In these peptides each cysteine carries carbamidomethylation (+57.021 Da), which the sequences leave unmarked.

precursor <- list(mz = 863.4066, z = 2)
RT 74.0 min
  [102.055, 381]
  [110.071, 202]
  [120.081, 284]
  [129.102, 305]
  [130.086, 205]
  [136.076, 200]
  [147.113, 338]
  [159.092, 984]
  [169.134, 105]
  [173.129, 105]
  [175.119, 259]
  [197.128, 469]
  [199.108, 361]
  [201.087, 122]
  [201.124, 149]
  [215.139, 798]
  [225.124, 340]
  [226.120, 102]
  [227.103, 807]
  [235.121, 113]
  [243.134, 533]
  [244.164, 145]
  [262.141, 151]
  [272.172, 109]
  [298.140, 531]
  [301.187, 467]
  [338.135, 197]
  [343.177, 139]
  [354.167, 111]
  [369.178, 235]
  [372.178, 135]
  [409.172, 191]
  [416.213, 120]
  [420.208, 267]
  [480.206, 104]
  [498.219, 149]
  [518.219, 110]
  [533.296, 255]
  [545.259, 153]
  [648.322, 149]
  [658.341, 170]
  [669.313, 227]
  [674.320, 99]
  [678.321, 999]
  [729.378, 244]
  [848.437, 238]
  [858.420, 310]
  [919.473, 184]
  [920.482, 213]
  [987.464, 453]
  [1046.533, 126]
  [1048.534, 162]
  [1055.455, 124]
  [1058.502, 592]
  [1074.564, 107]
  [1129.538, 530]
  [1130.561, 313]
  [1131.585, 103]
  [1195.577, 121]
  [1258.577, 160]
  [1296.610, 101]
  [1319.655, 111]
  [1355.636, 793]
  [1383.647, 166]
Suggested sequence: VGWSTM[Oxidation]Q[Deamidated]ASLDLGTDK, probability 0.99
Molecular formula: C73H116N18O28S | Calculated monoisotopic mass: 1724.7927 Da | Precursor mass error: +3.4 ppm | Intensity explained: 23% | Bonds covered: 10 of 15 | Observed mass: 1724.799 Da | Order not fixed by the main ion series: V1-W3, T5-M6, S9-L10, G13-T14
Peak assignments: y1 = 147.113 | y2 = 262.141 | y4 = 420.208 | y5 = 533.296 | y6 = 648.322 | y8 = 848.437 | y9 = 919.473 | y10 = 1048.534 | y12 = 1296.610 | y13 = 1383.647 | b3 = 343.177 | y1-17 = 130.086 | y8-17^2 = 416.213 | a2 = 129.102 | imm W = 159.092 | y9+i = 920.482

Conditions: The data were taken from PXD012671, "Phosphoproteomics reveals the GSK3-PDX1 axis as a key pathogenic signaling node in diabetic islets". Species listed for the study: Homo sapiens and Mus musculus. Experimental condition: material: pancreatic islets. Protein cleavage by trypsin. Acquired on Q Exactive with HCD.